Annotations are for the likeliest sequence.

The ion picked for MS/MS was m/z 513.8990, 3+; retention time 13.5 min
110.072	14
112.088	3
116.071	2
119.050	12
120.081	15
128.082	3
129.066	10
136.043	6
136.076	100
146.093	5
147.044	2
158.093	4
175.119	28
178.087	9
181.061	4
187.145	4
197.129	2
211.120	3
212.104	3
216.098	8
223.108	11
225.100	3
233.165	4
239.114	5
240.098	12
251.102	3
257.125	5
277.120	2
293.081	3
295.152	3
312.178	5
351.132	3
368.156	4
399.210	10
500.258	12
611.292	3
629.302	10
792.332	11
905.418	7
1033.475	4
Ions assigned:
* 175.119 = y1 +R
* 312.178 = y2 +H
* 399.210 = y3 +S
* 500.258 = y4 +T
* 629.302 = y5 +E
* 792.332 = y6 +M[Dioxidation]
* 905.418 = y7 +L
* 1033.475 = y8 +Q
* 251.102 = b2 +YS
* 158.093 = y1-17
* 295.152 = y2-17
* 611.292 = y5-18
* 223.108 = a2
* 216.098 = int(SQ)
* 225.100 = int(SH)
* 257.125 = int(QQ)
* 277.120 = int(LM[Dioxidation])
* 293.081 = int(M[Dioxidation]E)
* 110.072 = imm. H
* 112.088 = imm. R-17
* 136.076 = imm. Y
Leading candidate: YSQQQLM[Dioxidation]ETSHR
Posterior probability: 0.90
Not ruled out: none in contention
Molecular formula: C62H98N20O24S
Monoisotopic mass: 1538.6784 Da
Bond coverage: 9 of 11
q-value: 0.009
Measured neutral mass: 1538.675 Da
Order not shown by the fragments: Y1-S2

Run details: The digest was prepared with trypsin. Fragmentation used: HCD.